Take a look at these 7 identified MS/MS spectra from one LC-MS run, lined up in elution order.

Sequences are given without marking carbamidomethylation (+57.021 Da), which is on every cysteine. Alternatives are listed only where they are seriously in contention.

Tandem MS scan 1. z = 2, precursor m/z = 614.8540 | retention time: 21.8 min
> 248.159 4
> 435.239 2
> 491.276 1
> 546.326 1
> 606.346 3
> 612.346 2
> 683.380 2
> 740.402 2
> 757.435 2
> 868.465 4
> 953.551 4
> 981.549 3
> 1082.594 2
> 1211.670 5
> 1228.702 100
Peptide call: RIGEVGAGQLTK
Confidence: 99%
Bonds covered: 6 of 11
Ions assigned: 248.159 = y2; 546.326 = y5; 612.346 = b6; 683.380 = b7; 740.402 = b8; 868.465 = b9; 981.549 = b10; 491.276 = b10^2; 1082.594 = b11; 953.551 = a10; 606.346 = p-NH3^2; 1228.702 = p

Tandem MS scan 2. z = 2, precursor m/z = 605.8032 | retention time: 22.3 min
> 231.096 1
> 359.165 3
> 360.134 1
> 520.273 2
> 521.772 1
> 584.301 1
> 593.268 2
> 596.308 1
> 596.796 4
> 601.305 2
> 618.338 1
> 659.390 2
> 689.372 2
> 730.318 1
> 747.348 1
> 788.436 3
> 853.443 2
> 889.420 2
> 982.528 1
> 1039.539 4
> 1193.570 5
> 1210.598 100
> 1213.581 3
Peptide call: RSDYAPGAAFR
Confidence: 90%
Bonds covered: 5 of 10
Ions assigned: 618.338 = y6; 689.372 = y7; 359.165 = b3; 593.268 = b5; 747.348 = b7; 889.420 = b9; 601.305 = y6-NH3; 730.318 = b7-NH3; 596.796 = p-H2O^2; 1210.598 = p

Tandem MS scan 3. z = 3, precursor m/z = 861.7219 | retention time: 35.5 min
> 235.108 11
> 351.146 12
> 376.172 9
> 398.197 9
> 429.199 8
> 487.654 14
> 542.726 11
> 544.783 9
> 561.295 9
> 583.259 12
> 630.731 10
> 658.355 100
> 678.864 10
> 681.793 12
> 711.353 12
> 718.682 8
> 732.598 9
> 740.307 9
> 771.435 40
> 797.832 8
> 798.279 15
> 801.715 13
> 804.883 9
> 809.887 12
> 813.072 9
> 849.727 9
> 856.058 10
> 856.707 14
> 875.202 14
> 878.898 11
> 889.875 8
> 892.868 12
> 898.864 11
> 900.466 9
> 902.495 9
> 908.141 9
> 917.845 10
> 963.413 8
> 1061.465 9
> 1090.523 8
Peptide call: WSTAPHDTSYSFDSTELPVNSNK
Confidence: 90%
Bonds covered: 6 of 22
Ions assigned: 561.295 = y5; 658.355 = y6; 771.435 = y7; 900.466 = y8; 544.783 = y10^2; 963.413 = b17^2; 1061.465 = b19^2; 681.793 = b12-H2O^2; 856.058 = p-NH3^3

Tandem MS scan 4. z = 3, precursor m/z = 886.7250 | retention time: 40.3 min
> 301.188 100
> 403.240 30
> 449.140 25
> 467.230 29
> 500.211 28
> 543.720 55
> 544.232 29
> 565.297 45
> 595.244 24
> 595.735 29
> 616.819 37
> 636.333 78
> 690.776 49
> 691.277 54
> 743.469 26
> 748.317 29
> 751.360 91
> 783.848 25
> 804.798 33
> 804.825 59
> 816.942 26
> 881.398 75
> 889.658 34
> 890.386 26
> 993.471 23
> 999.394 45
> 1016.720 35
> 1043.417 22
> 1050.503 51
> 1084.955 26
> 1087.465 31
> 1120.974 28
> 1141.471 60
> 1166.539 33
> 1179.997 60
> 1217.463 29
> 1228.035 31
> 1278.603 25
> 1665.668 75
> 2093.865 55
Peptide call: IGHDQM(+15.99)WDSMYLDGLEDAYTPGK
Confidence: 99%
Bonds covered: 11 of 22
Ions assigned: 301.188 = y3; 565.297 = y5; 636.333 = y6; 751.360 = y7; 993.471 = y9; 1050.503 = y10; 1278.603 = y12; 999.394 = b8; 500.211 = b8^2; 543.720 = b9^2; 1217.463 = b10; 690.776 = b11^2; 804.825 = b13^2; 1665.668 = b14; 2093.865 = b18; 1228.035 = b21^2; 691.277 = b11^2 isotope

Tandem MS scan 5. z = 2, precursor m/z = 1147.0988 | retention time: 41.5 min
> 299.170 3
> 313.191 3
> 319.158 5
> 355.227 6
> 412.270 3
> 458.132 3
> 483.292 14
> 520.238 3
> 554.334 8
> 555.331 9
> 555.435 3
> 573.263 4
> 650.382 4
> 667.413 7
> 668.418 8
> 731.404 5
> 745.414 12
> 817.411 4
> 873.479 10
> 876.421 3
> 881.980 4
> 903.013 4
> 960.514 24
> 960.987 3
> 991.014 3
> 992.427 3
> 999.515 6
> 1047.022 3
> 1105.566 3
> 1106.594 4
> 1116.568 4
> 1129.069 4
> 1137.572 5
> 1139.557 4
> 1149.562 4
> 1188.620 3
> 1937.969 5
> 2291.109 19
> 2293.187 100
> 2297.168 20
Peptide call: LAAVQALYQM(+15.99)EVSGAGVDSVIR
Confidence: 90%
Bonds covered: 7 of 21
Ions assigned: 745.414 = y7; 873.479 = y9; 960.514 = y10; 1188.620 = y12; 483.292 = b5; 554.334 = b6; 667.413 = b7; 1105.566 = b10; 960.987 = y18-H2O^2; 650.382 = b7-NH3; 2293.187 = p; 299.170 = AVQ internal

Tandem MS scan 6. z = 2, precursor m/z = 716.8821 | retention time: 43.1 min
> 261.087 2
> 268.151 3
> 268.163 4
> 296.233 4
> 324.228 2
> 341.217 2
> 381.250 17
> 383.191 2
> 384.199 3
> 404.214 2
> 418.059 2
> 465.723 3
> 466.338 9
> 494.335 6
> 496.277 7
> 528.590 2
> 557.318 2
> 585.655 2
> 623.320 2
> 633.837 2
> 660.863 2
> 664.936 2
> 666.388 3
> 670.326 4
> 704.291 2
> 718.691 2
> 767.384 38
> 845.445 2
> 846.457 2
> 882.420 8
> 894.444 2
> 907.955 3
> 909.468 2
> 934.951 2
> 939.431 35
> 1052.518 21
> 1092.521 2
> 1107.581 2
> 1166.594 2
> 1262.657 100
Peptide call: GLPLIGDPANFYR
Confidence: 99%
Bonds covered: 7 of 12
Ions assigned: 670.326 = y5; 767.384 = y6; 384.199 = y6^2; 882.420 = y7; 939.431 = y8; 1052.518 = y9; 1262.657 = y11; 268.163 = b3; 381.250 = b4; 494.335 = b5; 666.388 = b7; 623.320 = y11-NH3^2; 466.338 = a5; 324.228 = LPL internal; 383.191 = IGDP internal; 496.277 = PLIGD internal

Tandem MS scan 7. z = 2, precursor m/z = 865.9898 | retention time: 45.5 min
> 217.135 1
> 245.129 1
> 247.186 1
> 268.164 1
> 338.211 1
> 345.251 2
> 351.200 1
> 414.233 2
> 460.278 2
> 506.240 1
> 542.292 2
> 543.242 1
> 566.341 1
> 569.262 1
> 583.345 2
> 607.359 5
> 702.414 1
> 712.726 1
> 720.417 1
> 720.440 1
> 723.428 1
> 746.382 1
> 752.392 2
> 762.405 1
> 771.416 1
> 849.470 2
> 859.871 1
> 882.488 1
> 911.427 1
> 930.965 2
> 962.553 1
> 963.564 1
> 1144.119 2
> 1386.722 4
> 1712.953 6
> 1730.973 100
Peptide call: IGDKQNLLEIFDVVK
Confidence: 90%
Bonds covered: 8 of 14
Ions assigned: 345.251 = y3; 460.278 = y4; 720.440 = y6; 849.470 = y7; 962.553 = y8; 723.428 = y12^2; 414.233 = b4; 542.292 = b5; 882.488 = b8; 1386.722 = b12; 702.414 = y6-H2O; 752.392 = b7-NH3; 1730.973 = p; 963.564 = y8 isotope

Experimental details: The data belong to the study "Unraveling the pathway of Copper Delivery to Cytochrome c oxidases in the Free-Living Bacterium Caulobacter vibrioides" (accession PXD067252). Sample source (organism): Caulobacter vibrioides NA1000. Recorded for this sample: strain: NA1000; material: whole cells. The protease here was trypsin. What were the spectra measured on? timsTOF Pro.